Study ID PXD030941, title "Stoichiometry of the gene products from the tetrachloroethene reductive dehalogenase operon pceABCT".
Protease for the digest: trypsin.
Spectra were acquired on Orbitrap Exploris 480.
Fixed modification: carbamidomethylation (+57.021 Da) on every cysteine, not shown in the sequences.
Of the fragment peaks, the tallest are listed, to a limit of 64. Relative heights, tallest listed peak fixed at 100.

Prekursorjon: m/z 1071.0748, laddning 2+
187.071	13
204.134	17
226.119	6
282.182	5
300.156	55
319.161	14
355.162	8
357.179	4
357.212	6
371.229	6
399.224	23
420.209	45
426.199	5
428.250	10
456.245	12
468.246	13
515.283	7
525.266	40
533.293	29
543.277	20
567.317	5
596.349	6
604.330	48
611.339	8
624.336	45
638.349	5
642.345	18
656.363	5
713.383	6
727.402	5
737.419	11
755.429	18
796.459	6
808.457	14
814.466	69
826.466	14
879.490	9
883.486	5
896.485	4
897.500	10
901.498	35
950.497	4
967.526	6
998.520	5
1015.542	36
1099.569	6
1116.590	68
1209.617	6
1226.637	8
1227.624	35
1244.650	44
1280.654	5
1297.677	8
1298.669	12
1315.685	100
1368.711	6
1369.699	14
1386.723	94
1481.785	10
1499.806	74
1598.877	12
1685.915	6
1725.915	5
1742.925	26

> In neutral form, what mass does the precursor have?
2140.135 Da = 2 × (m/z − 1.00728).

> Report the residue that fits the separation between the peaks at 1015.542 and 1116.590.
That is a gap of 101.048, so it matches threonine (T) (residue mass 101.048).

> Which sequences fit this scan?
DALVGSVLAAQTNSPIALTDGK - confident, 99%

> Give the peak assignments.
b2 187.07 | y2 204.13 | int. PIA 282.18 | b3 300.16 | y3 319.16 | int. LVGS 357.21 | a4 371.23 | b4 399.22 | y4 420.21 | a5 428.25 | b5 456.25 | y5-H2O 515.28 | b6-H2O 525.27 | y5 533.29 | b6 543.28 | y6 604.33 | int. PIALTD 611.34 | b7-H2O 624.34 | b7 642.35 | b8-H2O 737.42 | b8 755.43 | y8-H2O 796.46 | b9-H2O 808.46 | y8 814.47 | b9 826.47 | b10-H2O 879.49 | y9-H2O 883.49 | b10 897.50 | y9 901.50 | y10-NH3 998.52 | y10 1015.54 | y11-NH3 1099.57 | y11 1116.59 | y12-H2O 1226.64 | y12-NH3 1227.62 | y12 1244.65 | y13-H2O 1297.68 | y13-NH3 1298.67 | y13 1315.69 | y14-H2O 1368.71 | y14-NH3 1369.70 | y14 1386.72 | y15-H2O 1481.79 | y15 1499.81 | y16 1598.88 | y17 1685.92 | y18-NH3 1725.92 | y18 1742.93

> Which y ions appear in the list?
y2, y3, y4, y5, y6, y8, y9, y10, y11, y12, y13, y14, y15, y16, y17 and y18.

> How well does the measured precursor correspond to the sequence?
The error is -1.2 ppm, given a calculated m/z of 1071.0761.

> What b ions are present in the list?
b2, b3, b4, b5, b6, b7, b8, b9 and b10.

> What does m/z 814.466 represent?
The peak at m/z 814.466 is the ion y8, which here means the last 8 residues (PIALTDGK), charge 1+.